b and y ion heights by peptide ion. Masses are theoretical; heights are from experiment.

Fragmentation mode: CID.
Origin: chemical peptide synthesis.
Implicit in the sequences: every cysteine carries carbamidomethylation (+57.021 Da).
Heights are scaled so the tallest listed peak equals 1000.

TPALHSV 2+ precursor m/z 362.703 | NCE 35
(312.179) 1000 (y_6^2)
(526.298) 410 (y_5)
(199.108) 160 (b_2)
(304.164) 160 (b_6^2)
(623.351) 110 (y_6)
(205.118) 90 (y_2)
(455.261) 70 (y_4)
(520.288) 70 (b_5)
(270.145) 50 (b_3)
(342.177) 40 (y_3)
(263.653) 30 (y_5^2)
(607.320) 30 (b_6)
(118.086) 20 (y_1)
(260.648) 20 (b_5^2)
(383.229) 10 (b_4)

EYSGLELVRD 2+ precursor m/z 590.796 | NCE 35
(631.341) 1000 (y_5)
(502.298) 880 (y_4)
(290.146) 840 (y_2)
(389.214) 640 (y_3)
(888.479) 480 (y_8)
(524.277) 360 (b_9^2)
(444.743) 240 (y_8^2)
(891.446) 230 (b_8)
(801.446) 220 (y_7)
(526.275) 160 (y_9^2)
(401.227) 140 (y_7^2)
(550.251) 120 (b_5)
(744.425) 120 (y_6)
(792.377) 120 (b_7)
(679.293) 90 (b_6)
(293.113) 80 (b_2)
(372.716) 50 (y_6^2)
(380.145) 30 (b_3)
(437.167) 20 (b_4)

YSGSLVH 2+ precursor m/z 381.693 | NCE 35
(512.283) 1000 (y_5)
(251.103) 570 (b_2)
(599.315) 290 (y_6)
(156.077) 160 (y_1)
(368.229) 70 (y_3)
(455.261) 50 (y_4)
(607.309) 40 (b_6)
(255.145) 30 (y_2)
(308.124) 20 (b_3)
(395.156) 20 (b_4)
(508.240) 20 (b_5)

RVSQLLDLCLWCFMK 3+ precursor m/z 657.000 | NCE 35
(911.944) 1000 (b_14^2)
(585.252) 604 (y_4)
(599.834) 594 (b_10^2)
(771.332) 469 (y_5)
(543.292) 406 (b_9^2)
(693.324) 375 (y_10^2)
(579.269) 333 (y_8^2)
(772.889) 292 (b_12^2)
(884.416) 271 (y_6)
(846.423) 250 (b_13^2)
(812.462) 229 (b_7)
(425.222) 208 (y_3)
(522.727) 208 (y_7^2)
(584.352) 198 (b_5)
(1044.446) 177 (y_7)
(442.712) 135 (y_6^2)
(697.436) 135 (b_6)
(463.277) 104 (b_8^2)
(386.169) 94 (y_5^2)
(813.896) 94 (y_12^2)
(925.547) 94 (b_8)
(1085.577) 94 (b_9)
(857.412) 83 (y_13^2)
(406.735) 62 (b_7^2)
(1157.530) 62 (y_8)
(278.153) 52 (y_2)
(471.267) 52 (b_4)
(749.866) 52 (y_11^2)
(1198.661) 52 (b_10)
(343.209) 42 (b_3)
(636.782) 42 (y_9^2)
(349.221) 31 (b_6^2)
(906.946) 31 (y_14^2)
(213.114) 21 (y_3^2)
(256.177) 21 (b_2)
(292.679) 10 (b_5^2)

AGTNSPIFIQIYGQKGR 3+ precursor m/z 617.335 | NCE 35
(605.341) 1000 (y_10^2)
(710.409) 548 (y_12^2)
(753.925) 250 (y_13^2)
(810.946) 190 (y_14^2)
(861.470) 48 (y_15^2)
(431.188) 12 (b_5)
(475.264) 12 (y_8^2)
(531.806) 12 (y_9^2)
(545.315) 12 (y_5)
(661.883) 12 (y_11^2)
(708.379) 12 (y_6)
(889.981) 12 (y_16^2)

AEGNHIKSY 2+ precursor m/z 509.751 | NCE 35
(750.389) 1000 (b_7)
(622.294) 910 (b_6)
(419.214) 860 (b_8^2)
(409.711) 840 (y_7^2)
(269.113) 780 (y_2)
(397.208) 580 (y_3)
(818.416) 470 (y_7)
(182.081) 290 (y_1)
(201.087) 230 (b_2)
(647.351) 230 (y_5)
(474.233) 220 (y_8^2)
(375.698) 130 (b_7^2)
(381.201) 90 (y_6^2)
(372.151) 80 (b_4)
(837.421) 80 (b_8)
(324.179) 60 (y_5^2)
(761.394) 50 (y_6)
(258.108) 30 (b_3)

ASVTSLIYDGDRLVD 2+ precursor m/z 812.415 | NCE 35
(952.437) 1000 (y_8)
(745.896) 820 (b_14^2)
(696.362) 800 (b_13^2)
(789.374) 710 (y_7)
(1065.521) 460 (y_9)
(639.820) 390 (b_12^2)
(1391.717) 200 (b_13)
(672.393) 190 (b_7)
(1278.632) 180 (b_12)
(1265.637) 140 (y_11)
(617.325) 120 (y_5)
(835.456) 120 (b_8)
(1178.605) 120 (y_10)
(674.347) 100 (y_6)
(559.309) 90 (b_6)
(683.846) 90 (y_12^2)
(502.298) 60 (y_4)
(733.380) 60 (y_13^2)
(1007.504) 60 (b_10)
(1122.531) 50 (b_11)
(359.193) 40 (b_4)
(950.483) 40 (b_9)
(1366.685) 40 (y_12)
(346.197) 30 (y_3)
(776.896) 30 (y_14^2)
(446.225) 20 (b_5)
(533.264) 20 (y_9^2)
(589.806) 20 (y_10^2)
(633.322) 20 (y_11^2)
(233.113) 10 (y_2)

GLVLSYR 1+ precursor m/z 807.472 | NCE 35
(270.181) 1000 (b_3)
(425.214) 800 (y_3)
(338.182) 563 (y_2)
(470.297) 527 (b_5)
(538.298) 418 (y_4)
(383.265) 382 (b_4)
(637.367) 327 (y_5)
(633.361) 164 (b_6)
(750.451) 91 (y_6)

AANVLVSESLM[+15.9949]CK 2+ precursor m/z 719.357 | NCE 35
(870.370) 1000 (y_7)
(969.438) 640 (y_8)
(454.179) 390 (y_3)
(654.295) 380 (y_5)
(1082.522) 380 (y_9)
(568.345) 370 (b_6)
(871.452) 340 (b_9)
(783.338) 250 (y_6)
(469.277) 210 (b_5)
(567.263) 210 (y_4)
(655.377) 170 (b_7)
(784.420) 170 (b_8)
(1131.571) 170 (b_11)
(307.143) 100 (y_2)
(356.193) 100 (b_4)
(984.536) 100 (b_10)
(1291.602) 60 (b_12)
(257.124) 40 (b_3)
(648.320) 40 (y_11^2)
(1181.590) 30 (y_10)
(683.839) 20 (y_12^2)

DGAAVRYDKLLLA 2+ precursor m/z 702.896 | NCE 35
(658.372) 1000 (b_12^2)
(601.830) 400 (b_11^2)
(645.382) 290 (y_12^2)
(545.288) 230 (b_10^2)
(672.429) 220 (y_6)
(848.390) 200 (b_8)
(496.300) 120 (y_8^2)
(570.299) 120 (b_6)
(1089.569) 110 (b_10)
(733.363) 100 (b_7)
(976.485) 100 (b_9)
(557.402) 80 (y_5)
(1202.653) 70 (b_11)
(244.093) 60 (b_3)
(315.130) 60 (b_4)
(616.872) 60 (y_11^2)
(414.198) 50 (b_5)
(1090.662) 50 (y_9)
(488.746) 40 (b_9^2)
(581.353) 30 (y_10^2)
(316.223) 20 (y_3)
(424.698) 20 (b_8^2)
(429.307) 20 (y_4)
(835.492) 20 (y_7)
(991.594) 20 (y_8)

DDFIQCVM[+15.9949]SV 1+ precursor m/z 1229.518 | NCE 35
(1025.407) 1000 (b_8)
(1112.439) 990 (b_9)
(878.371) 900 (b_7)
(739.311) 510 (y_6)
(611.253) 320 (y_5)
(779.303) 290 (b_6)
(852.395) 160 (y_7)
(999.464) 140 (y_8)
(619.272) 50 (b_5)
(1114.491) 40 (y_9)
(491.214) 30 (b_4)
(378.130) 20 (b_3)
(451.222) 20 (y_4)
(352.154) 10 (y_3)

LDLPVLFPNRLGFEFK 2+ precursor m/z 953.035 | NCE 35
(838.980) 1000 (y_14^2)
(782.438) 240 (y_13^2)
(1107.595) 210 (y_9)
(1254.663) 130 (y_10)
(1367.747) 50 (y_11)
(1611.889) 40 (b_14)
(538.324) 30 (b_5)
(627.314) 30 (y_5)
(684.377) 30 (y_11^2)
(896.499) 30 (y_7)
(651.408) 20 (b_6)
(740.398) 20 (y_6)
(798.476) 20 (b_7)
(806.448) 20 (b_14^2)
(879.983) 20 (b_15^2)
(895.529) 20 (b_8)
(1278.757) 20 (b_11)
(423.224) 10 (y_3)
(570.292) 10 (y_4)
(639.882) 10 (b_11^2)
(1165.673) 10 (b_10)
(1466.815) 10 (y_12)
(1482.847) 10 (b_13)
(1563.868) 10 (y_13)
(1758.958) 10 (b_15)

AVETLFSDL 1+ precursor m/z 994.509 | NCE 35
(863.415) 1000 (b_8)
(661.356) 460 (b_6)
(748.388) 340 (b_7)
(514.287) 190 (b_5)
(824.404) 120 (y_7)
(695.361) 110 (y_6)
(594.313) 60 (y_5)
(401.203) 20 (b_4)
(481.229) 20 (y_4)
(923.472) 10 (y_8)